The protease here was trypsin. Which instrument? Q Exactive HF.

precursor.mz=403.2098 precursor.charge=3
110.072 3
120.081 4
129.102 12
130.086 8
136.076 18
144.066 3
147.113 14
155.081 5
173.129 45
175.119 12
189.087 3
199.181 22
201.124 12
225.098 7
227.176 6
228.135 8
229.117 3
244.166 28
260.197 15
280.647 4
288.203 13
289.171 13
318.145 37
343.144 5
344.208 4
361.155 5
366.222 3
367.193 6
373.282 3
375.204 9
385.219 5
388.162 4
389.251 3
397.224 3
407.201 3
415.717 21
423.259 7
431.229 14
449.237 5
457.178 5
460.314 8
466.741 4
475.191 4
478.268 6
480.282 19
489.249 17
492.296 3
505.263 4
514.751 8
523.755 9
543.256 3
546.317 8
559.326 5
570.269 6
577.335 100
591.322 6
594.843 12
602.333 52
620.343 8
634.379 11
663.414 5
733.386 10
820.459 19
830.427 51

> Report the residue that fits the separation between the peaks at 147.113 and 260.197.
The spacing of 113.084 matches leucine or isoleucine (L/I), whose residue mass is 113.084.

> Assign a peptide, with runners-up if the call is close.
{"YSHSLC(cam)SLLK": "99%"}

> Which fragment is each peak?
y_5-H2O 602.333, y_7 820.459, imm Y 136.076, y_2 260.197, y_1 147.113, y_1-H2O 129.102, y_4 460.314, y_5 620.343, y_1-NH3 130.086, b_5-H2O 570.269, internal-SLC(cam) 361.155, b_4-H2O 457.178, internal-SLC(cam)-H2O 343.144, b_3 388.162, b_4 475.191, y_3 373.282, imm H 110.072

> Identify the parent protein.
CREG-like beta-barrel domain-containing protein (PPAR00522_LOCUS5448, A0A7S0YCM5, Polytomella parva), residues 294 to 303.

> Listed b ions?
b3 and b4.

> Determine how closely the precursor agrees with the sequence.
The computed m/z is 403.2095; the error is therefore +0.7 ppm.